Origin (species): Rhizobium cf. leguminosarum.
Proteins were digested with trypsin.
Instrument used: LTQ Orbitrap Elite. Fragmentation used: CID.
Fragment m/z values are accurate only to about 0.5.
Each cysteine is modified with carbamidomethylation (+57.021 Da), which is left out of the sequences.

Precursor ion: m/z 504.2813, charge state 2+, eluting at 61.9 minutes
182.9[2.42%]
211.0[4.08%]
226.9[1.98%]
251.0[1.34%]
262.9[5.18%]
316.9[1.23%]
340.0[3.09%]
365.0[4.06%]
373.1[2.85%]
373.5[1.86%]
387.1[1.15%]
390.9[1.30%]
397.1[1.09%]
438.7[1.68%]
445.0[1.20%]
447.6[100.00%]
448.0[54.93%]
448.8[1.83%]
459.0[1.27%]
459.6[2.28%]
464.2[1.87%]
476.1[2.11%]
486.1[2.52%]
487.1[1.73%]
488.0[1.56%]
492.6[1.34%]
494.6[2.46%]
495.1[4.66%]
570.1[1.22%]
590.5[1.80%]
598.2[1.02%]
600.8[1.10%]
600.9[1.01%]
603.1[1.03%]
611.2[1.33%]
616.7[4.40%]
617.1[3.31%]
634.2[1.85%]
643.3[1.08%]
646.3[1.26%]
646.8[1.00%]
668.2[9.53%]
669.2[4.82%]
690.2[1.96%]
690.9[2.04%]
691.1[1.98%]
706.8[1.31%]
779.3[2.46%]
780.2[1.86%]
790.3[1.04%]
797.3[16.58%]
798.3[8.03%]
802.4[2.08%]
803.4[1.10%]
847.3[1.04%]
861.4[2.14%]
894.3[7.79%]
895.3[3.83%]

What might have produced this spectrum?
LPEGFVFAK
Assignment confidence: high, 99%
Next best: none

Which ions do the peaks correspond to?
- 365.0: y3
- 668.2: y6
- 797.3: y7
- 894.3: y8
- 447.6: y8(2+)
- 211.0: b2
- 340.0: b3
- 861.4: b8
- 779.3: y7-H2O
- 182.9: a2
- 495.1: p-H2O(2+)
- 669.2: y6 13C
- 798.3: y7 13C
- 895.3: y8 13C

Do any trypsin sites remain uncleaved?
None present.